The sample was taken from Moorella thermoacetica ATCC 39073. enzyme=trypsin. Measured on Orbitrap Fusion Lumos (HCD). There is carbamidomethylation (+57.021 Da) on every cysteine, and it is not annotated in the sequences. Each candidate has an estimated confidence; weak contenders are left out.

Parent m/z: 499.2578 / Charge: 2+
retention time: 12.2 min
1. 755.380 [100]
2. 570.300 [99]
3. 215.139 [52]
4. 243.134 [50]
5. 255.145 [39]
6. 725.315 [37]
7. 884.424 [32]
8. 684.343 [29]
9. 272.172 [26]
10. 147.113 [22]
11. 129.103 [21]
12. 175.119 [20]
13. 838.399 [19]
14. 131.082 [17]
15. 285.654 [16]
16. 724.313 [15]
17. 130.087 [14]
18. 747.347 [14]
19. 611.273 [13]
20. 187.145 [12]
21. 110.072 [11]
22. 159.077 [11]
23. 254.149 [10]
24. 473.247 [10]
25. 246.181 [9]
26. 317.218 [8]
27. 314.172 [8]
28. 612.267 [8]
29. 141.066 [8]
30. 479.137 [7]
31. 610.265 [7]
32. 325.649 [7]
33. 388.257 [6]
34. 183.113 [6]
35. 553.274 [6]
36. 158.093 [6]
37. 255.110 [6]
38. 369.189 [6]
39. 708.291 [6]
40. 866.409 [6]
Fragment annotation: 175.119: y1, 272.172: y2, 473.247: y4, 570.300: y5, 285.654: y5++, 684.343: y6, 755.380: y7, 884.424: y8, 243.134: b2, 314.172: b3, 158.093: y1-NH3, 255.145: y2-NH3, 369.189: y3-NH3, 553.274: y5-NH3, 866.409: y8-H2O, 215.139: a2
Proposed peptide: IEANPSNPR (confident)
Formula: C41H68N14O15
Calculated mass: 996.4989 Da
Mass error: +2.2 ppm
Matched intensity: 63%